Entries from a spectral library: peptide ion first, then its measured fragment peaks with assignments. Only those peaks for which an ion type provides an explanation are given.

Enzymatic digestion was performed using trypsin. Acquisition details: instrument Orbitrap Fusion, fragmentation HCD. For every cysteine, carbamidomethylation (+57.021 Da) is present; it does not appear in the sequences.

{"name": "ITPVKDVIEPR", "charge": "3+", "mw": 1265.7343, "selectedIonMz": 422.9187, "peakList": [[955.5554, 15, "y8"], [856.4875, 49, "y7"], [728.3927, 59, "y6"], [613.3663, 35, "y5"], [526.8078, 21, "y9²⁺"], [514.2991, 20, "y4"], [478.2821, 7, "y8²⁺"], [440.2505, 13, "PVKD internal"], [428.7481, 29, "y7²⁺"], [420.2357, 10, "y7-NH3²⁺"], [401.2145, 22, "y3"], [343.1980, 5, "VKD internal"], [325.2238, 5, "PVK internal"], [272.1717, 100, "y2"], [255.1451, 17, "y2-NH3"], [215.1389, 33, "b2"], [197.1287, 18, "b2-H2O"], [187.1440, 74, "a2"], [175.1189, 62, "y1"], [158.0922, 8, "y1-NH3"]]}
Conf.: 0.99

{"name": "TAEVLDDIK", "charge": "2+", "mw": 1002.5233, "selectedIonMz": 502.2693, "peakList": [[831.4456, 48, "y7"], [702.4025, 30, "y6"], [603.3313, 30, "y5"], [490.2480, 12, "y4"], [443.2105, 12, "VLDD internal"], [375.2238, 11, "y3"], [344.1445, 11, "LDD internal"], [302.1342, 24, "b3"], [260.1969, 32, "y2"], [173.0919, 63, "b2"], [147.1131, 52, "y1"], [145.0972, 100, "a2"], [130.0862, 27, "y1-NH3"], [129.1024, 91, "y1-H2O"]]}
Conf.: 0.99